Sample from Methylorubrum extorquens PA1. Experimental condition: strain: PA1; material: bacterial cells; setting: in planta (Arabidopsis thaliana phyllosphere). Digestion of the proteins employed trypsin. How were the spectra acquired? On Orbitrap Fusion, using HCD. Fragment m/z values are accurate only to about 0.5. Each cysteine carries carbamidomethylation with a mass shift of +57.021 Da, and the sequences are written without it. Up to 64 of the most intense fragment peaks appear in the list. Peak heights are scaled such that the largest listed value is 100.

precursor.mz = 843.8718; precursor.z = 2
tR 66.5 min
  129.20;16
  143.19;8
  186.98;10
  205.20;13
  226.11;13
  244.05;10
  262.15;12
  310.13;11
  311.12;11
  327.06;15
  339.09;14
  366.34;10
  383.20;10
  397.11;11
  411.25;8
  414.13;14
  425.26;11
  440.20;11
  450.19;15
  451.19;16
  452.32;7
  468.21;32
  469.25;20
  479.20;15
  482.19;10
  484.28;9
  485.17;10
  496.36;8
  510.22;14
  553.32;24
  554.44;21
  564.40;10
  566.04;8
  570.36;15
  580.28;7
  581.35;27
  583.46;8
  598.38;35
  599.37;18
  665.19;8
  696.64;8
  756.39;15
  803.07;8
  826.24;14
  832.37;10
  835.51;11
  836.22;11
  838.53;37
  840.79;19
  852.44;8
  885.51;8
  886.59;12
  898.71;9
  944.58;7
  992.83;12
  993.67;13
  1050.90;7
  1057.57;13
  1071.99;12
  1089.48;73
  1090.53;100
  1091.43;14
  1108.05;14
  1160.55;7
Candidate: GLENLAPPTETDDEGE
Probability: 90%
Mods: none
Formula: C69H107N17O32
Source protein: DNA-directed RNA polymerase subunit omega (rpoZ, A9VYZ2)
Residues: 121-136
Order taken from the database: G1-N4, P7-E10, D12-E14, G15-E16
Peaks accounted for: 1089.48 = y10; 598.38 = b6; 581.35 = b6-NH3; 599.37 = b6 isotope; 570.36 = a6; 414.13 = b4; 510.22 = b5-NH3; 205.20 = y2; 397.11 = b4-NH3; 564.40 = y5; 143.19 = a2; 665.19 = y6; 580.28 = b6-H2O; 1160.55 = y11